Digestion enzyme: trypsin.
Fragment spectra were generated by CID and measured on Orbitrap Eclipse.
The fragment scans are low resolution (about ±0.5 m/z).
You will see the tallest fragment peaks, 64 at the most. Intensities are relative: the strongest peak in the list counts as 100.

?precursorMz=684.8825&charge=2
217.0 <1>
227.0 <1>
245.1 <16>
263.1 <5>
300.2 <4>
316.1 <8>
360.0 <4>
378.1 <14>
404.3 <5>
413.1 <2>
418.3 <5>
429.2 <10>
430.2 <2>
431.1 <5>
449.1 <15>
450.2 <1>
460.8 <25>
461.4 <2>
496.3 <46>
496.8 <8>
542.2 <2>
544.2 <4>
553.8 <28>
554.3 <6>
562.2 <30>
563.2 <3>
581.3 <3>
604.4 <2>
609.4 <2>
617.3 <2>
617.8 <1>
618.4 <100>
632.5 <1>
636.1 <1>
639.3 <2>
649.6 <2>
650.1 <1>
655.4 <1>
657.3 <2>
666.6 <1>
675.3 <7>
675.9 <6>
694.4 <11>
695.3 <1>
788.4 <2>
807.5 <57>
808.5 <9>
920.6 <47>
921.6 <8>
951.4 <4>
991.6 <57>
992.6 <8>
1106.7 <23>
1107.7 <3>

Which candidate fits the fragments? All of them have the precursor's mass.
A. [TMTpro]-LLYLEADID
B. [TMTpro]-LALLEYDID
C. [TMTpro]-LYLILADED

Pick C, [TMTpro]-LYLILADED.

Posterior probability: 0.99
Fragment assignments: 263.1 is y2 +ED; 378.1 is y3 +D; 449.1 is y4 +A; 562.2 is y5 +L; 675.3 is y6 +I; 951.4 is y8 +YL; 418.3 is b1 +[TMTpro]-L; 581.3 is b2 +Y; 694.4 is b3 +L; 807.5 is b4 +I; 920.6 is b5 +L; 991.6 is b6 +A; 1106.7 is b7 +D; 245.1 is y2-H2O; 360.0 is y3-H2O; 431.1 is y4-H2O; 544.2 is y5-H2O; 675.9 is prec-H2O²⁺; 450.2 is y4 isotope; 563.2 is y5 isotope; 695.3 is b3 isotope; 808.5 is b4 isotope; 921.6 is b5 isotope; 992.6 is b6 isotope; 1107.7 is b7 isotope